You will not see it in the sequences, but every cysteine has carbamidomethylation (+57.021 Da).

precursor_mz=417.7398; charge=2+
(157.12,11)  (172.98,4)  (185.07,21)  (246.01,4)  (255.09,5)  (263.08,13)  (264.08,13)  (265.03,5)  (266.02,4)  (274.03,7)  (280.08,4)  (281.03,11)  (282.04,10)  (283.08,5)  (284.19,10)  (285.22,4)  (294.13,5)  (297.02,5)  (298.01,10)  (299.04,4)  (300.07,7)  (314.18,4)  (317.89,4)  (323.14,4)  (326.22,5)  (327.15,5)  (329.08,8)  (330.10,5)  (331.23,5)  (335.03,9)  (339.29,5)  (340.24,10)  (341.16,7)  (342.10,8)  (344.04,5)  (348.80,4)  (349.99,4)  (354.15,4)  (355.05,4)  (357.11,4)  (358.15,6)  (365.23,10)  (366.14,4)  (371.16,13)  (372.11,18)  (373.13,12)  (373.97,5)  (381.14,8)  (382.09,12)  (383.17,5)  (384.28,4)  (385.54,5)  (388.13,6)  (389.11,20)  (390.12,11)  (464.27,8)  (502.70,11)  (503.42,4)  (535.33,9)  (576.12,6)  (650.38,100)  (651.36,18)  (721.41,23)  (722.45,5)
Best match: LADAVAFK
Probability correct: 99%
PTMs: none | Chemical formula: C39H63N9O11 | Theoretical neutral mass: 833.4647 Da | Precursor error: +0.4 ppm | Backbone bonds with an ion: 6 of 7 | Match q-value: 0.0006 | Source protein: Ribosomal protein S19 (TCDM_13966, V5DM12) | Protein's organism: Trypanosoma cruzi | Measured neutral mass: 833.465 Da | Order taken from the database: F7-K8
Fragment assignments:
- y6, 650.38
- y7, 721.41
- b2, 185.07
- y6 isotope, 651.36
- b4, 371.16
- a2, 157.12
- y3, 365.23
- y5, 535.33
- y4, 464.27
- b3, 300.07
- y2, 294.13
- y7 isotope, 722.45

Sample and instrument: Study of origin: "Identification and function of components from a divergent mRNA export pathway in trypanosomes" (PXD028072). Taxonomy: Trypanosoma cruzi Dm28c. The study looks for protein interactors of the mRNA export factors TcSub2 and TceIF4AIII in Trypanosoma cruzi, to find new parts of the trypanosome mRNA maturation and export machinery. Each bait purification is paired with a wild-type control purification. Recorded for this sample: strain: Dm28c; genotype: wild type. The protease used was trypsin. Instrument for these spectra: LTQ Orbitrap XL ETD. Low-resolution MS/MS; allow 0.5 m/z on fragment masses.